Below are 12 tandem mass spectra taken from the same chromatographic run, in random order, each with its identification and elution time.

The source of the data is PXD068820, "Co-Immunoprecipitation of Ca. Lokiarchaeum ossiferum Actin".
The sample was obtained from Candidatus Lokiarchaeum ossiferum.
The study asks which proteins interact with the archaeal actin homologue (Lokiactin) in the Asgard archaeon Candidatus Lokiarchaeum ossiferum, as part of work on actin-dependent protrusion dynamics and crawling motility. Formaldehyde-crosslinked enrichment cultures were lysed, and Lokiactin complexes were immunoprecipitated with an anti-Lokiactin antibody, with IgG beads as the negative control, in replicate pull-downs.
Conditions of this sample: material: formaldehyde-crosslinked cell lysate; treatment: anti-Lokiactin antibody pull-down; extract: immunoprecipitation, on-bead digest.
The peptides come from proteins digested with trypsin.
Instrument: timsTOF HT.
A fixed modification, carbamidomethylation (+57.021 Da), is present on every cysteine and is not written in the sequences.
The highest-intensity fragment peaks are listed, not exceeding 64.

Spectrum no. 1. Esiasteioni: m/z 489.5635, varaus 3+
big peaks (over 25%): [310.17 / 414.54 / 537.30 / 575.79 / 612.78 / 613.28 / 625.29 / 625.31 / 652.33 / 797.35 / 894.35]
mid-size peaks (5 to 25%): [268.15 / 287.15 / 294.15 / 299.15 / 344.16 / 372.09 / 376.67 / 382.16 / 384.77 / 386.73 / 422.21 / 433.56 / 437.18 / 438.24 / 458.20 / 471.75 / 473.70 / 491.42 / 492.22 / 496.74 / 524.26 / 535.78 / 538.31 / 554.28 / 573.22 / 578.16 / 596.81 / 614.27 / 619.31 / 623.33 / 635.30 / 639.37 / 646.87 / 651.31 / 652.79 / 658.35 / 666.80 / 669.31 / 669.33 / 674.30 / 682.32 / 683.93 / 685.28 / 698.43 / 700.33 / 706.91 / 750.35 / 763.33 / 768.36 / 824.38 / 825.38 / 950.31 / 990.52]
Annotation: 310.17 [y2 +YK] | 438.24 [y3 +Q] | 537.30 [y4 +V] | 652.33 [y5 +D] | 824.38 [y7 +GD] | 612.78 [y10(2+) +RED] | 669.33 [y11(2+) +I] | 700.33 [b6] | 635.30 [y5-NH3] | 625.29 [b5-H2O] | 682.32 [b6-H2O] | 797.35 [b7-H2O] | 458.20 [internal REDG] | 613.28 [y10(2+) iso1]
Leading candidate: EIREDGDDVQYK
How sure: confident, 99%
Elution time: 21.5 minutes

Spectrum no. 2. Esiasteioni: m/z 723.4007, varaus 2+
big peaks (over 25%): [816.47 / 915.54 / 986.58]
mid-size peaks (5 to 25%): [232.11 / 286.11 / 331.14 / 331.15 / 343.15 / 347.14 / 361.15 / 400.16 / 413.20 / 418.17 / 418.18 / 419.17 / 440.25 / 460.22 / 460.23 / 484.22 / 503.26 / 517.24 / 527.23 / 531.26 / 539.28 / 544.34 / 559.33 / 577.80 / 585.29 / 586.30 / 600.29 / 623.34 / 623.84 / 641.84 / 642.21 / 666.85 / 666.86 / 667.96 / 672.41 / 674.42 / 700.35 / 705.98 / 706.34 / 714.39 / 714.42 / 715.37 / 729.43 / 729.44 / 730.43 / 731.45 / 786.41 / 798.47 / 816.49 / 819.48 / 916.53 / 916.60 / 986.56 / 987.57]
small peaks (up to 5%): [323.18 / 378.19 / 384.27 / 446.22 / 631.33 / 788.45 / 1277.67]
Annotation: 559.33 [y5] | 672.41 [y6 +L] | 729.43 [y7 +G] | 816.47 [y8 +S] | 915.54 [y9 +V] | 986.58 [y10 +A] | 623.34 [y12(2+) +CV] | 666.86 [y13(2+) +S] | 361.15 [b3 +LSC] | 460.22 [b4 +V] | 531.26 [b5 +A] | 798.47 [y8-H2O] | 343.15 [b3-H2O] | 641.84 [b13-NH3(2+)] | 503.26 [a5] | 714.39 [p-H2O(2+)] | 331.15 [internal CVA] | 347.14 [internal SCV]
Leading candidate: LSCVAVSGLANARK
How sure: confident, 99%
Elution time: 31.4 minutes

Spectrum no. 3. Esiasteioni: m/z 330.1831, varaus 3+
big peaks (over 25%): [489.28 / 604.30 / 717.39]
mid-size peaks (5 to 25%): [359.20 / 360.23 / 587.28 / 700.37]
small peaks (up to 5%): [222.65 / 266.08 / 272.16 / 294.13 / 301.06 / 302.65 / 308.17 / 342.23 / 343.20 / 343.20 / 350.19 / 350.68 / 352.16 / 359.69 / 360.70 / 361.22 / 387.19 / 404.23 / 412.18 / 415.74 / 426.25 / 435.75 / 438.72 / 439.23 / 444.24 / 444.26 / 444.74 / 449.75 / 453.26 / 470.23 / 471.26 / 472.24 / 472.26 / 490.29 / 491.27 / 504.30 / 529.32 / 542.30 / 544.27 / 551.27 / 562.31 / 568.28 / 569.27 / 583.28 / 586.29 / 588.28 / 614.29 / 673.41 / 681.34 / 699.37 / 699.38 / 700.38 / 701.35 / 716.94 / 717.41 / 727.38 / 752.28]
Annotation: 360.23 [y3 +GKR] | 489.28 [y4 +E] | 604.30 [y5 +D] | 302.65 [y5(2+)] | 717.39 [y6 +I] | 359.20 [y6(2+)] | 415.74 [y7(2+) +L] | 272.16 [b3 +TGL] | 343.20 [y3-NH3] | 471.26 [y4-H2O] | 472.24 [y4-NH3] | 586.29 [y5-H2O] | 699.38 [y6-H2O] | 700.37 [y6-NH3] | 350.19 [y6-H2O(2+)] | 350.68 [y6-NH3(2+)]
Leading candidate: TGLIDEGKR
How sure: confident, 99%
Elution time: 20.0 minutes

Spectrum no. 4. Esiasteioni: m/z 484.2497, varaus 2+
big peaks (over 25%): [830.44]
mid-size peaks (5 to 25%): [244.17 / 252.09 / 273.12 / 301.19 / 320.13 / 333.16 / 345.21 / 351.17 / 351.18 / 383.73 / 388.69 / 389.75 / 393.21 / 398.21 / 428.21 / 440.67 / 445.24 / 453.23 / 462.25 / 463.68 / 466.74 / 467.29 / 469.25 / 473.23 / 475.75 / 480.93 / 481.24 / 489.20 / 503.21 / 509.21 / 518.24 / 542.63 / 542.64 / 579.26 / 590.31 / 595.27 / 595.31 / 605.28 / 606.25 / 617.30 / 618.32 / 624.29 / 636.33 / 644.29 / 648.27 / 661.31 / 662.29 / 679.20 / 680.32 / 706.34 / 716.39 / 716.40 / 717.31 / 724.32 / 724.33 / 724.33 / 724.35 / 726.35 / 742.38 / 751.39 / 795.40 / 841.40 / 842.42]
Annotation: 244.17 [y2 +PK] | 345.21 [y3 +T] | 716.40 [y7] | 830.44 [y8 +N] | 351.17 [b3 +HNV] | 724.33 [b7] | 605.28 [b6-H2O] | 606.25 [b6-NH3] | 706.34 [b7-H2O]
Leading candidate: HNVGNTTPK
How sure: probable, 95%
Elution time: 9.9 minutes

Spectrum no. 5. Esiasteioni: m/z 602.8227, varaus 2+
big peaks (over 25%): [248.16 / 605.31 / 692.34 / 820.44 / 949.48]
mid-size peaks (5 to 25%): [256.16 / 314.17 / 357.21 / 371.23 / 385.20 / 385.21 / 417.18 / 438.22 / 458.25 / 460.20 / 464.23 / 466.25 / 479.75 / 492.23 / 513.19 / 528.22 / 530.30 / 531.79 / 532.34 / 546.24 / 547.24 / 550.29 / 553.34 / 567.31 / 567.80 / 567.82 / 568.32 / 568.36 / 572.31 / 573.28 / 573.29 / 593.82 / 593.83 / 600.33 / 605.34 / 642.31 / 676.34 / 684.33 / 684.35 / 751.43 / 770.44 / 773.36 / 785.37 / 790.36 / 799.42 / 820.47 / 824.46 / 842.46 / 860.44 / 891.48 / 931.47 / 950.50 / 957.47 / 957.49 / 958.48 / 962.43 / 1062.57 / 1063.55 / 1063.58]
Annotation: 248.16 [y2 +TK] | 492.23 [y4 +ED] | 605.31 [y5 +L] | 692.34 [y6 +S] | 820.44 [y7 +K] | 949.48 [y8 +E] | 1062.57 [y9 +L] | 531.79 [y9(2+)] | 567.31 [y10(2+) +A] | 385.21 [b4] | 600.33 [b6 +KS] | 357.21 [b7(2+) +L] | 842.46 [b8 +E] | 957.49 [b9 +D] | 931.47 [y8-H2O] | 824.46 [b8-H2O] | 593.82 [p-H2O(2+)] | 314.17 [internal ALE] | 371.23 [internal LEK]
Leading candidate: AALEKSLEDTK
How sure: confident, 99%
Elution time: 23.5 minutes

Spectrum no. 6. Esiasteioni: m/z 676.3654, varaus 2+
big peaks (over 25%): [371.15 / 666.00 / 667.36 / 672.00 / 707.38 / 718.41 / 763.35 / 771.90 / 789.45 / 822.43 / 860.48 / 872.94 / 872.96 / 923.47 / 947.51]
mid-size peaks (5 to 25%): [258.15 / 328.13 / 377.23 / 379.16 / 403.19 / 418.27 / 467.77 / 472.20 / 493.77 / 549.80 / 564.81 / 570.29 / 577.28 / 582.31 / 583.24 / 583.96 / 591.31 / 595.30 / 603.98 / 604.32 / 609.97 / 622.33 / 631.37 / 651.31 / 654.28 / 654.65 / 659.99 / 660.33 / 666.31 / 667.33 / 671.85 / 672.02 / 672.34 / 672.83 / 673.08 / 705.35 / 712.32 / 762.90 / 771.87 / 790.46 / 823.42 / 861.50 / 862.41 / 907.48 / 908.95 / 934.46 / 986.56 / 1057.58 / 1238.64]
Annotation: 418.27 [y4] | 631.37 [y6 +NV] | 718.41 [y7 +S] | 789.45 [y8 +A] | 860.48 [y9 +A] | 947.51 [y10 +S] | 591.31 [y12(2+) +SF] | 1238.64 [y13 +G] | 258.15 [b3 +IGS] | 934.46 [b10] | 582.31 [y12-H2O(2+)] | 667.36 [p-H2O(2+)]
Leading candidate: IGSFSAASNVTGIK
How sure: confident, 99%
Elution time: 38.4 minutes

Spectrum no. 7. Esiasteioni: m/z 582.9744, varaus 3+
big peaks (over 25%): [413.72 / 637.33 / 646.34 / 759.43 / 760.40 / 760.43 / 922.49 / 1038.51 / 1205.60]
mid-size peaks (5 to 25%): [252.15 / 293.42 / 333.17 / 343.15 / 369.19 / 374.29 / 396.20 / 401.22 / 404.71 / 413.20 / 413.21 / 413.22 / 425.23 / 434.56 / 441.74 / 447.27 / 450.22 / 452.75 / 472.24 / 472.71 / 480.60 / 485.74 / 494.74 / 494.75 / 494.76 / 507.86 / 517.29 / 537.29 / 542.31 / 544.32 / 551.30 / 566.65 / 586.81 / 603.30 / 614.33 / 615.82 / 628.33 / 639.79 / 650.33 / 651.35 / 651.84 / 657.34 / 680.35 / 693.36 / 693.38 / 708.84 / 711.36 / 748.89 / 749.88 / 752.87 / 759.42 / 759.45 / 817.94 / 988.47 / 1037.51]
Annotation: 333.17 [y3 +GEK] | 517.29 [y5 +AI] | 646.34 [y6 +E] | 759.42 [y7 +L] | 922.49 [y8 +Y] | 1037.51 [y9 +D] | 1205.60 [y11 +PA] | 603.30 [y11(2+)] | 748.89 [y13(2+) +YK] | 542.31 [b4] | 413.22 [b7(2+) +PAD] | 988.47 [b8 +Y] | 494.75 [b8(2+)] | 551.30 [b9(2+) +L] | 615.82 [b10(2+) +E] | 628.33 [y6-H2O] | 396.20 [b3-H2O] | 693.38 [b6-NH3] | 485.74 [b8-H2O(2+)]
Leading candidate: HIYKPADYLEAIGEK
How sure: confident, 99%
Elution time: 42.7 minutes

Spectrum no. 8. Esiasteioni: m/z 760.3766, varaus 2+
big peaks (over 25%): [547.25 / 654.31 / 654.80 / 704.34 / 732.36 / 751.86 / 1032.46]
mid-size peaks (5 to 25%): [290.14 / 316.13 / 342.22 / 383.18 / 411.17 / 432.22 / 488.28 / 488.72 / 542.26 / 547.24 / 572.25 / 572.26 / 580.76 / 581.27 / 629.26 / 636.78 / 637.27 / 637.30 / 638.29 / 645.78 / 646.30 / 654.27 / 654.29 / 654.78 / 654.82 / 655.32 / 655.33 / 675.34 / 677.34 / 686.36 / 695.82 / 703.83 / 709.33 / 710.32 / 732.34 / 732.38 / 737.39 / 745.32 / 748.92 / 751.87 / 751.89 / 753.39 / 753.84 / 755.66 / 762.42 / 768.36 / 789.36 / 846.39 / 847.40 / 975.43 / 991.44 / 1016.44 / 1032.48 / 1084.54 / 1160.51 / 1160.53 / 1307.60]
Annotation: 290.14 [y2 +DR] | 547.25 [y4 +QE] | 675.34 [y5 +K] | 732.36 [y6 +G] | 846.39 [y7 +N] | 975.43 [y8 +E] | 1032.46 [y9 +G] | 1160.53 [y10 +Q] | 580.76 [y10(2+)] | 1307.60 [y11 +F] | 654.31 [y11(2+)] | 703.83 [y12(2+) +V] | 488.28 [b4] | 572.26 [y10-NH3(2+)] | 645.78 [y11-NH3(2+)] | 342.22 [b3-H2O] | 1084.54 [b10-NH3] | 751.86 [p-NH3(2+)] | 432.22 [internal VFQG] | 654.80 [y11(2+) iso1]
Leading candidate: IVFQGENGKQEDR
How sure: confident, 99%
Elution time: 22.2 minutes

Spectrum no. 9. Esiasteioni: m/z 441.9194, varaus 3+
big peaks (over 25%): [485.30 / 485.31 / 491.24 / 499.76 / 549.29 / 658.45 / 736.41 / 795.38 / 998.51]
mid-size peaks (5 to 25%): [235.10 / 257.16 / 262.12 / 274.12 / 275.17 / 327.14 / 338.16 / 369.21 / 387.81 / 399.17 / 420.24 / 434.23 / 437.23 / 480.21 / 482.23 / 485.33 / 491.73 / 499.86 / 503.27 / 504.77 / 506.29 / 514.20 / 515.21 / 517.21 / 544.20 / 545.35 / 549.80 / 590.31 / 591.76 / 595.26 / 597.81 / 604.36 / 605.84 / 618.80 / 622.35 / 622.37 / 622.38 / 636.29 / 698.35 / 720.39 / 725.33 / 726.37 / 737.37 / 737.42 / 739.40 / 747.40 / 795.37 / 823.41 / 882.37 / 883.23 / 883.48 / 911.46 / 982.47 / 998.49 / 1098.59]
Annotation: 275.17 [y3 +AGK] | 485.31 [y5 +PL] | 622.37 [y6 +H] | 736.41 [y7 +N] | 883.48 [y8 +F] | 998.51 [y9 +D] | 499.76 [y9(2+)] | 549.29 [y10(2+) +V] | 605.84 [y11(2+) +L] | 257.16 [y3-H2O] | 491.24 [y9-NH3(2+)]
Leading candidate: LLVDFNHPLAGK
How sure: confident, 99%
Elution time: 44.2 minutes

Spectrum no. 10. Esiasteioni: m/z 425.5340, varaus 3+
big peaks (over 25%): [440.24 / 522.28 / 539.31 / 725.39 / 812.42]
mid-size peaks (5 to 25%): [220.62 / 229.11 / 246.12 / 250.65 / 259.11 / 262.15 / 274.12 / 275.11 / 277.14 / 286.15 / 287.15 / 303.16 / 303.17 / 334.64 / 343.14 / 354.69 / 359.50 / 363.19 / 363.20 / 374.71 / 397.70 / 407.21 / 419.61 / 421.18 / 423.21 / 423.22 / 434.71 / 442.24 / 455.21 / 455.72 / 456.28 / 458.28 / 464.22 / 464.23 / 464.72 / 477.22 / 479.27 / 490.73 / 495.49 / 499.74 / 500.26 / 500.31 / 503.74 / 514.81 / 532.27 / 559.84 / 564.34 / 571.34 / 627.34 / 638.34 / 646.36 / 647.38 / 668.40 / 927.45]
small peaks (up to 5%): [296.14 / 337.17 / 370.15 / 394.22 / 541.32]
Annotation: 303.17 [y2 +QR] | 440.24 [y3 +H] | 539.31 [y4 +V] | 725.39 [y5 +W] | 363.20 [y5(2+)] | 812.42 [y6 +S] | 927.45 [y7 +D] | 464.22 [y7(2+)] | 499.74 [y8(2+) +A] | 286.15 [y2-NH3] | 423.21 [y3-NH3] | 522.28 [y4-NH3] | 354.69 [y5-NH3(2+)] | 397.70 [y6-H2O(2+)] | 455.72 [y7-NH3(2+)] | 490.73 [y8-H2O(2+)] | 259.11 [b2-H2O]
Leading candidate: EFADSWVHQR
How sure: confident, 99%
Elution time: 33.2 minutes

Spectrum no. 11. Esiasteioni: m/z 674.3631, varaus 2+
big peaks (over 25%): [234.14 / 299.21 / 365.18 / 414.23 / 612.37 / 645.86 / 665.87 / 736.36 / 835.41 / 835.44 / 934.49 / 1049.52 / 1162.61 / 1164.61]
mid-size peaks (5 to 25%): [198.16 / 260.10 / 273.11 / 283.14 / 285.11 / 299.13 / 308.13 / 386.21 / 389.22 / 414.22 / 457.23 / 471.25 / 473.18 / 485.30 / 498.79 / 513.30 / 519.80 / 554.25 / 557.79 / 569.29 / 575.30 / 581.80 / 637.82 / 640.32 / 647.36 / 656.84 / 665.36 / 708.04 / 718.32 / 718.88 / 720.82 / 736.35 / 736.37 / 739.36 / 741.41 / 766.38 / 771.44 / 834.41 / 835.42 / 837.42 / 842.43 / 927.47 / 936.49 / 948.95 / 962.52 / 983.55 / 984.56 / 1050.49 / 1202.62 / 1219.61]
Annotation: 365.18 [y3 +MSK] | 736.36 [y6 +EEL] | 835.42 [y7 +V] | 934.49 [y8 +V] | 1049.52 [y9 +D] | 1162.61 [y10 +L] | 581.80 [y10(2+)] | 645.86 [y11(2+) +K] | 299.21 [b3 +GKL] | 414.23 [b4 +D] | 513.30 [b5 +V] | 612.37 [b6 +V] | 741.41 [b7 +E] | 983.55 [b9 +EL] | 557.79 [b10(2+) +M] | 665.36 [p-H2O(2+)] | 457.23 [internal VVEE] | 471.25 [internal VEEL] | 984.56 [b9 iso1]
Leading candidate: GKLDVVEELMSK
How sure: confident, 99%
Elution time: 47.9 minutes

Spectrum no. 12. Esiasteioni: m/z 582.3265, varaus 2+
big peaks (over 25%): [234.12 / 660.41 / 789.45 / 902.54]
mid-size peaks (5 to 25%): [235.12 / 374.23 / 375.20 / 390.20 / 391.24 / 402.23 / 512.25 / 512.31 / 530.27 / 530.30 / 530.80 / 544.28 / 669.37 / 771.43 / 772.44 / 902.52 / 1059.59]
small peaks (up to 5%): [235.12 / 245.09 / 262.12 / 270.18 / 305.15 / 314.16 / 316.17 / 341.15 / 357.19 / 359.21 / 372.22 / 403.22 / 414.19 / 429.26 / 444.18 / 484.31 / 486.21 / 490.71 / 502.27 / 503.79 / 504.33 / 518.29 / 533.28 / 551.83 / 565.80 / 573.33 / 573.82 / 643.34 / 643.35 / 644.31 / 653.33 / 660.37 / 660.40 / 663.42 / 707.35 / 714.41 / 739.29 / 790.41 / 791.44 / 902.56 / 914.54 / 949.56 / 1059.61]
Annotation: 391.24 [y3 +MIK] | 504.33 [y4 +I] | 660.41 [y6 +GV] | 789.45 [y7 +E] | 902.54 [y8 +L] | 262.12 [b2 +NF] | 375.20 [b3 +L] | 771.43 [y7-H2O] | 245.09 [b2-NH3] | 357.19 [b3-H2O] | 234.12 [a2] | 573.33 [p-H2O(2+)] | 573.82 [p-NH3(2+)] | 390.20 [internal FLE]
Leading candidate: NFLEGVIMIK
How sure: confident, 99%
Elution time: 56.9 minutes